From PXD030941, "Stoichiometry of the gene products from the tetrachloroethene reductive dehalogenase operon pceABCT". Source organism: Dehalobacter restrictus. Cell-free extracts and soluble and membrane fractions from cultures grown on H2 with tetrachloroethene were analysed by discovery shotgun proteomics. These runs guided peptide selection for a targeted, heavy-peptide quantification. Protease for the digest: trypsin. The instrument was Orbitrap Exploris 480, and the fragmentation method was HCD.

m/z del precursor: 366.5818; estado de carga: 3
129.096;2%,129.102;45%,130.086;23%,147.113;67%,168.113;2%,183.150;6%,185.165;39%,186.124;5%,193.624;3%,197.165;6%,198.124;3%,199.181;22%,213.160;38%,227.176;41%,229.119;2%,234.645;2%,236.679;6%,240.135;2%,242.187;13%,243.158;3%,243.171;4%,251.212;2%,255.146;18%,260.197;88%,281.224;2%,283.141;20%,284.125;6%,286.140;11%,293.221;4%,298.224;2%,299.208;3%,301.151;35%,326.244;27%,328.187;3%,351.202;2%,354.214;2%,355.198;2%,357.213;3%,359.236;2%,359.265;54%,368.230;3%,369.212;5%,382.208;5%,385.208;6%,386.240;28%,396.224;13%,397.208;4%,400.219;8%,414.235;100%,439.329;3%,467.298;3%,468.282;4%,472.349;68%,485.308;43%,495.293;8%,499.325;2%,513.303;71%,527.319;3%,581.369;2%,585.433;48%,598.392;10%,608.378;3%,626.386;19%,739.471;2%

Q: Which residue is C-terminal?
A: K, that is, lysine.

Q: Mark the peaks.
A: 147.113 is y1; 260.197 is y2; 359.265 is y3; 472.349 is y4; 236.679 is y4^2; 585.433 is y5; 293.221 is y5^2; 186.124 is b2; 301.151 is b3; 414.235 is b4; 513.303 is b5; 626.386 is b6; 739.471 is b7; 129.102 is y1-18; 130.086 is y1-17; 242.187 is y2-18; 243.171 is y2-17; 168.113 is b2-18; 283.141 is b3-18; 284.125 is b3-17; 396.224 is b4-18; 397.208 is b4-17; 495.293 is b5-18; 608.378 is b6-18; 386.240 is a4; 485.308 is a5; 598.392 is a6; 185.165 is internal-LV-28; 199.181 is internal-LL-28; 213.160 is internal-LV; 227.176 is internal-LL; 229.119 is internal-DL; 286.140 is internal-GDL; 326.244 is internal-LVL; 328.187 is internal-DLV; 385.208 is internal-GDLV; 439.329 is internal-LVLL

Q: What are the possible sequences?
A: KGDLVLLVLK 0.99

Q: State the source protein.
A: AMP-binding protein (GQ588_09185, A0A857DHM1), residues 88 to 97.

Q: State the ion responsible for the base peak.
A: At m/z 414.235 the ion is b4, which denotes the first 4 residues (KGDL), charge 1+.

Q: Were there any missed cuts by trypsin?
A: 1, C-terminal to K1.

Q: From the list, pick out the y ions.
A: y1, y2, y3, y4 and y5.